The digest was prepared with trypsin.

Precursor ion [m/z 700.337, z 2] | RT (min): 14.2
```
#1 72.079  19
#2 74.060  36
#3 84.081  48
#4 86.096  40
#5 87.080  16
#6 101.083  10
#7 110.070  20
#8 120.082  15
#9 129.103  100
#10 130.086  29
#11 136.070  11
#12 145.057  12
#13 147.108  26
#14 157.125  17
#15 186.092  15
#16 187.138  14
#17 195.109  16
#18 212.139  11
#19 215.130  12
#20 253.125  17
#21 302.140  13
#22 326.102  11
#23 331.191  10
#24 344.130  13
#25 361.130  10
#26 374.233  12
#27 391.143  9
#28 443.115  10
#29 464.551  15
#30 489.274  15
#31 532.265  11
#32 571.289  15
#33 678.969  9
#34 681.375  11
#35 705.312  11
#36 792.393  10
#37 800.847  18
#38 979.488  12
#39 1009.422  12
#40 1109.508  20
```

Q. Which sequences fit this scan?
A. KYEFLDDDNLK
Conf.: almost certain, 99%

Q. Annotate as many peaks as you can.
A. K-NH3 immonium 84.081; L/I immonium 86.096; F immonium 120.082; y1-H2O 129.103; y1-NH3 130.086; y1 147.108; y3 374.233; y4 489.274; b5 681.375; y8 979.488; b8-NH3 1009.422